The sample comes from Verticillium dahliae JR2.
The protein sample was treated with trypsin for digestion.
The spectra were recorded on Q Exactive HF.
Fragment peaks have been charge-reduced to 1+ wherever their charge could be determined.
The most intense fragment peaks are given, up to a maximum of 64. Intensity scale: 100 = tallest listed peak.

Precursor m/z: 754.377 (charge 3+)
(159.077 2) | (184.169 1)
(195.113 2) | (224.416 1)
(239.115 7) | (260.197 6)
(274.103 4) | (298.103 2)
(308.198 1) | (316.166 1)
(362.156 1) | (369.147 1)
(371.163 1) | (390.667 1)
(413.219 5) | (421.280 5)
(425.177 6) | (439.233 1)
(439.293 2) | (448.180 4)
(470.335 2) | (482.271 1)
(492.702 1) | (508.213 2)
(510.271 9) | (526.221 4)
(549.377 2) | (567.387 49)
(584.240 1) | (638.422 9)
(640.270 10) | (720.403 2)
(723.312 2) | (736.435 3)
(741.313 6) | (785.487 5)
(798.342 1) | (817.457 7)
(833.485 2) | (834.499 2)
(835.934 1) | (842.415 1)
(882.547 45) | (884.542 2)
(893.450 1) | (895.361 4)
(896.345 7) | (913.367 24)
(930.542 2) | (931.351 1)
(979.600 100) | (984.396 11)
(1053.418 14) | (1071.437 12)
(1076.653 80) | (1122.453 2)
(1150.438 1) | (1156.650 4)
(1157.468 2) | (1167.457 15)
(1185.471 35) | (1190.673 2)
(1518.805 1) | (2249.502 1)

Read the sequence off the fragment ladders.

The precursor appears at m/z 754.377 with charge 3+; its neutral mass is 2260.109 Da.

y ions in order from the C-terminus, measured from water plus a proton (19.018):
y2 260.197: +241.179 = maybe K + L/I; order not shown
y4 470.335: +210.138 = maybe L/I + P; order not shown
y5 567.387: +97.052 = P
y6 638.422: +71.035 = A
y7 785.487: +147.065 = F
y8 882.547: +97.060 = P
y9 979.600: +97.053 = P
y10 1076.653: +97.053 = P
From the final y ion to the whole peptide (MH+): 1184.46 = an open gap

With a proton (1.007) as the starting point, the b ladder from the N-terminus reads:
b2 239.115: +238.108 = maybe H + T; order not shown
b(n) 425.177: +186.062 = maybe W, or A + D, or E + G; order not shown
b(n) 526.221: +101.044 = T
b(n) 640.270: +114.049 = N
b(n) 741.313: +101.043 = T
b(n) 798.342: +57.029 = G
b(n) 913.367: +115.025 = D
b(n) 984.396: +71.029 = A
b(n) 1071.437: +87.041 = S
b(n) 1185.471: +114.034 = N

These singly charged ions give only part of the sequence: (238.108 Da)(186.062 Da)TNTGDASNPPPFAP(210.138 Da)(241.179 Da).

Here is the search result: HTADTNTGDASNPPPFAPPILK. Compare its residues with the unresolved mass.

HT weighs 238.107, for the gap of 238.108.
AD weighs 186.064, for the gap of 186.062.
PI weighs 210.137, for the gap of 210.138.
LK weighs 241.179, for the gap of 241.179.
Calculated mass 2260.112 Da; observed 2260.109 Da.

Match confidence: firm
Fragment ions:
| m/z | ion |
|---|---|
| 159.077 | internal TG |
| 195.113 | internal PP |
| 239.115 | b2+ |
| 260.197 | y2+ |
| 274.103 | internal TGD |
| 308.198 | internal PPI |
| 316.166 | internal PFA |
| 362.156 | b7-H2O++ |
| 371.163 | b7++ |
| 390.667 | b8-H2O++ |
| 413.219 | internal PPFA |
| 421.280 | internal PPIL |
| 425.177 | b4+ |
| 439.233 | internal PPPF |
| 448.180 | b9-H2O++ |
| 470.335 | y4+ |
| 492.702 | b10++ |
| 508.213 | b5-H2O+ |
| 510.271 | internal PPPFA |
| 526.221 | b5+ |
| 567.387 | y5+ |
| 584.240 | b12-H2O++ |
| 638.422 | y6+ |
| 640.270 | b6+ |
| 723.312 | b7-H2O+ |
| 741.313 | b7+ |
| 785.487 | y7+ |
| 798.342 | b8+ |
| 882.547 | y8+ |
| 895.361 | b9-H2O+ |
| 896.345 | b9-NH3+ |
| 913.367 | b9+ |
| 979.600 | y9+ |
| 984.396 | b10+ |
| 1053.418 | b11-H2O+ |
| 1071.437 | b11+ |
| 1076.653 | y10+ |
| 1167.457 | b12-H2O+ |
| 1185.471 | b12+ |